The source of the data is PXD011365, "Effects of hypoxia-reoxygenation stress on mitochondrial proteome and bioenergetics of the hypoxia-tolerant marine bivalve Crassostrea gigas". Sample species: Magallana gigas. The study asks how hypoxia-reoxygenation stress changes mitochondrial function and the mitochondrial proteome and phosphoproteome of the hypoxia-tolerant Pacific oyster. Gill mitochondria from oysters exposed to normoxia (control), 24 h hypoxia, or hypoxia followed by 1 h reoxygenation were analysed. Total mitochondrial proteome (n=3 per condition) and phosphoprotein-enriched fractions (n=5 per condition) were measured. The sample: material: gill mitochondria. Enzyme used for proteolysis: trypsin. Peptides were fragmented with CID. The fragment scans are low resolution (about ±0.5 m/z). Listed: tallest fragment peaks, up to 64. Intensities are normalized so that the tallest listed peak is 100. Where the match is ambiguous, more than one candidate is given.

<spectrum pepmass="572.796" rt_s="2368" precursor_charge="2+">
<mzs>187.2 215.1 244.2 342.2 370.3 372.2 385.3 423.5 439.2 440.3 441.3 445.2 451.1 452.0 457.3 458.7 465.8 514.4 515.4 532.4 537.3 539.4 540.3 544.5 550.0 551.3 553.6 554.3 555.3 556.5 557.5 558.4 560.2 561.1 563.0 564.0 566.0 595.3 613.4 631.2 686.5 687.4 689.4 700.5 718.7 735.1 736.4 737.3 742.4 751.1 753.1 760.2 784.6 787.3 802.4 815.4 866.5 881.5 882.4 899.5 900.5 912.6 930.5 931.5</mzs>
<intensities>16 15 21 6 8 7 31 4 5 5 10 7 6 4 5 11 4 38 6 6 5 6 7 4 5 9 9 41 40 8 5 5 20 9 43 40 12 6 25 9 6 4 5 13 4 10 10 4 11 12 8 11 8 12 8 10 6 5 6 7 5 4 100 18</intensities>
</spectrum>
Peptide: TIDDSVEPLR
Probability correct: 99%
Could also be: nothing close
Formula: C48H81N13O19 | Theoretical neutral mass: 1143.5772 Da | Explained intensity: 40% | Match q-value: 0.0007 | Neutral mass: 1143.577 Da | Residues the ladder does not order: T1-I2, P8-R10
Fragment matches:
- 187.2: a2
- 215.1: b2
- 385.3: y3
- 445.2: b4
- 465.8: y8++
- 514.4: y4
- 515.4: y4 M+1
- 532.4: b5
- 595.3: y5-H2O
- 613.4: y5
- 631.2: b6
- 700.5: y6
- 742.4: b7-H2O
- 760.2: b7
- 815.4: y7
- 930.5: y8
- 931.5: y8 M+1